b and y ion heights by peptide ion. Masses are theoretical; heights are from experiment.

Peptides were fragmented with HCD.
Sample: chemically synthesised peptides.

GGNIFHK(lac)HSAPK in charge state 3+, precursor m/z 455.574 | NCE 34
115.0502:15 "b2"
147.1128:39 "y1"
229.0931:19 "b3"
244.1656:100 "y2"
315.2027:9 "y3"
402.2347:10 "y4"
438.7379:20 "y7^2"
512.2722:24 "y8^2"
539.2936:11 "y5"
568.8142:6 "y9^2"
625.8356:4 "y10^2"
739.4097:16 "y6"
876.4686:10 "y7"
963.4796:5 "b8"
1023.5370:6 "y8"
1050.5116:9 "b9"

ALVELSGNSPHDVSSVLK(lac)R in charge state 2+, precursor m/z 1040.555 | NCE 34
175.1190:44 "y1"
185.1284:56 "b2"
284.1969:37 "b3"
375.2350:9 "y2"
413.2395:25 "b4"
488.3191:19 "y3"
587.3875:7 "y4"
674.4196:16 "y5"
734.3812:10 "y13^2"
761.4516:36 "y6"
777.8972:16 "y14^2"
834.4392:12 "y15^2"
860.5200:40 "y7"
975.5469:32 "y8"
1112.6058:16 "y9"
1209.6586:100 "y10"
1220.5906:10 "b12"
1296.6907:26 "y11"
1410.7335:14 "y12"
1467.7550:36 "y13"
1554.7871:34 "y14"
1667.8711:11 "y15"
1796.9137:10 "y16"

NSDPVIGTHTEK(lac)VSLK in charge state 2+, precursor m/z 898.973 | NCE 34
147.1128:21 "y1"
202.0822:40 "b2"
260.1969:12 "y2"
317.1092:25 "b3"
347.2289:32 "y3"
414.1619:29 "b4"
446.2973:8 "y4"
507.2849:5 "y8^2"
513.2303:22 "b5"
586.3195:6 "y10^2"
626.3144:7 "b6"
642.8615:29 "y11^2"
646.4134:17 "y5"
692.3958:3 "y12^2"
740.9221:48 "y13^2"
769.3783:2 "b14^2"
775.4560:12 "y6"
798.4356:5 "y14^2"
876.5037:19 "y7"
1013.5626:25 "y8"
1114.6102:17 "y9"
1151.5327:4 "b11"
1171.6317:100 "y10"
1284.7158:49 "y11"
1351.6488:6 "b12"
1383.7842:11 "y12"
1480.8369:27 "y13"
1537.7493:3 "b14"
1595.8639:3 "y14"

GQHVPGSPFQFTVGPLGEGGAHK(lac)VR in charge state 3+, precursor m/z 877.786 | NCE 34
175.1190:9 "y1"
186.0873:1 "b2"
274.1874:5 "y2"
306.1848:3 "y4^2"
323.1462:88 "b3"
370.2141:2 "y6^2"
380.6905:7 "b8^2"
398.7249:5 "y7^2"
422.2146:44 "b4"
454.2247:7 "b9^2"
463.2462:4 "y8^2"
474.3035:8 "y3"
491.7569:11 "y9^2"
518.2540:7 "b10^2"
519.2674:3 "b5"
548.2989:3 "y10^2"
576.2889:2 "b6"
591.7881:5 "b11^2"
596.8253:15 "y11^2"
611.3624:12 "y4"
625.3360:19 "y12^2"
642.3120:2 "b12^2"
663.3209:11 "b7"
674.8702:2 "y13^2"
682.3995:4 "y5"
725.3940:2 "y14^2"
739.4210:8 "y6"
796.4424:37 "y7"
907.4421:8 "b9"
925.4850:16 "y8"
982.5065:52 "y9"
985.0181:5 "y18^2"
1035.5006:9 "b10"
1095.5906:13 "y10"
1105.5713:23 "y21^2"
1155.1055:2 "y22^2"
1182.5691:4 "b11"
1192.6433:55 "y11"
1249.6648:100 "y12"
1283.6167:4 "b12"
1348.7332:29 "y13"
1382.6852:4 "b13"
1439.7067:5 "b14"
1449.7809:23 "y14"
1536.7594:3 "b15"
1596.8492:13 "y15"
1724.9078:3 "y16"

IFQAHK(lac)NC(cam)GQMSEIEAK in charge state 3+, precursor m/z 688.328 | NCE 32
147.1128:100 "y1"
218.1499:80 "y2"
261.1598:43 "b2"
347.1925:45 "y3"
389.2183:12 "b3"
456.2403:19 "b7^2"
460.2766:46 "y4"
564.7664:24 "b9^2"
589.3192:12 "y5"
597.3143:8 "b5"
676.3512:98 "y6"
737.8319:2 "b12^2"
797.4304:10 "b6"
807.3917:80 "y7"
837.8823:8 "y14^2"
858.8953:2 "b14^2"
901.9116:8 "y15^2"
911.4734:14 "b7"
923.4166:2 "b15^2"
935.4503:35 "y8"
992.4717:23 "y9"
1128.5255:2 "b9"
1152.5023:2 "y10"

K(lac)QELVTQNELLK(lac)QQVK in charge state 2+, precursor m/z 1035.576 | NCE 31
147.1128:9 "y1"
246.1812:13 "y2"
329.1819:100 "b2"
374.2398:11 "y3"
458.2245:87 "b3"
502.2984:21 "y4"
571.3086:62 "b4"
670.3770:33 "b5"
702.4145:47 "y5"
771.4247:7 "b6"
784.9301:3 "b12^2"
815.4985:25 "y6"
899.4833:8 "b7"
928.5826:11 "y7"
1013.5262:1 "b8"
1057.6252:12 "y8"
1142.5688:2 "b9"
1171.6681:23 "y9"
1255.6528:4 "b10"
1299.7267:18 "y10"
1400.7744:96 "y11"
1499.8428:36 "y12"
1612.9269:3 "y13"
1696.9116:2 "b13"
1741.9695:17 "y14"

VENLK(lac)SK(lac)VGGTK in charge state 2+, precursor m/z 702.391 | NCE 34
147.1128:100 "y1"
229.1183:51 "b2"
305.1819:15 "y3"
343.1612:31 "b3"
362.2034:42 "y4"
461.2718:33 "y5"
531.3137:10 "y9^2"
656.3614:9 "b5"
661.3879:26 "y6"
748.4199:91 "y7"
948.5360:85 "y8"
1061.6201:26 "y9"
1175.6631:46 "y10"

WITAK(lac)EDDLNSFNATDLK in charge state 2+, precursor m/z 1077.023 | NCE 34
147.1128:56 "y1"
260.1969:81 "y2"
300.1707:100 "b2"
375.2238:37 "y3"
401.2183:45 "b3"
472.2554:12 "b4"
476.2715:59 "y4"
547.3086:54 "y5"
661.3515:76 "y6"
672.3715:11 "b5"
808.4199:36 "y7"
895.4520:73 "y8"
1009.4949:59 "y9"
1122.5790:41 "y10"
1237.6060:26 "y11"
1352.6328:53 "y12"
1481.6754:52 "y13"
1681.7915:20 "y14"
1752.8286:17 "y15"
1853.8763:16 "y16"

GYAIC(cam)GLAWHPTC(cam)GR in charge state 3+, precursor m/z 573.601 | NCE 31
175.1190:39 "y1"
221.0921:97 "b2"
232.1404:8 "y2"
292.1292:65 "b3"
295.6394:4 "y5^2"
364.1689:14 "y6^2"
392.1711:6 "y3"
457.2085:4 "y7^2"
492.7271:28 "y8^2"
493.2188:22 "y4"
549.2691:11 "y9^2"
565.2439:1 "b5"
577.7798:30 "y10^2"
590.2715:100 "y5"
622.2654:2 "b6"
657.7952:51 "y11^2"
664.3162:1 "b12^2"
714.3372:16 "y12^2"
727.3304:63 "y6"
735.3494:2 "b7"
749.8557:12 "y13^2"
806.3865:2 "b8"
913.4097:19 "y7"
984.4468:25 "y8"
1097.5309:2 "y9"
1154.5524:3 "y10"
1314.5830:2 "y11"

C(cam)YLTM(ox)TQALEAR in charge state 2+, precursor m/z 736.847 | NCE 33
175.1190:38 "y1"
246.1561:53 "y2"
375.1987:29 "y3"
488.2827:22 "y4"
518.7582:7 "y9^2"
559.3198:38 "y5"
687.3784:37 "y6"
788.4261:92 "y7"
935.4615:42 "y8"
1036.5092:100 "y9"
1149.5933:48 "y10"

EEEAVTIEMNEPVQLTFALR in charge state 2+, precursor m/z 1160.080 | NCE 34
175.1190:51 "y1"
259.0925:32 "b2"
288.2030:7 "y2"
359.2401:10 "y3"
388.1351:32 "b3"
459.1722:23 "b4"
607.3562:18 "y5"
720.4403:9 "y6"
1044.6200:100 "y9"
1173.6626:24 "y10"
1287.7056:37 "y11"
1418.7461:38 "y12"
1547.7887:44 "y13"
1660.8727:17 "y14"
1761.9204:26 "y15"